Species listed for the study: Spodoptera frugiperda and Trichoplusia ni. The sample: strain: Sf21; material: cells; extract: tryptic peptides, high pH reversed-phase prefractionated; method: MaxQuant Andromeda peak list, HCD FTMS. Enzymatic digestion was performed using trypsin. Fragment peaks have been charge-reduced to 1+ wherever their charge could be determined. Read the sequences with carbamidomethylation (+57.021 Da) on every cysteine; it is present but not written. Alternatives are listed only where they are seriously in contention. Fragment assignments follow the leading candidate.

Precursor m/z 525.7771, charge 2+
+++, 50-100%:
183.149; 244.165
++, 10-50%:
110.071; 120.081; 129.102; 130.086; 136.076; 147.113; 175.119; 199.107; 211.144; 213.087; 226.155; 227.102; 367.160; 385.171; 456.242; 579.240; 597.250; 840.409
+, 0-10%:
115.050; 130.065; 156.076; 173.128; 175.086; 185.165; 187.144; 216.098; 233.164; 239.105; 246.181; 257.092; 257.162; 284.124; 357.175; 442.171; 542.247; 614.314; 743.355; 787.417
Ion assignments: 147.113 y1+ +K | 244.165 y2+ +P | 456.242 y4+ +PD | 614.314 y6+ +GT | 743.355 y7+ +E | 840.409 y8+ +P | 211.144 b2+ +PL | 129.102 y1-H2O+ | 130.086 y1-NH3+ | 226.155 y2-H2O+ | 183.149 a2+ | 199.107 internal TP | 213.087 internal PD | 227.102 internal PE | 284.124 internal PEG | 385.171 internal PEGT | 597.250 internal PEGTPD
Best match: PLPEGTPDPK (99%)
Mods: none
Molecular formula: C47H75N11O16
Calculated monoisotopic mass: 1049.5393 Da
Mass error: +0.3 ppm
Bonds covered: 6 of 9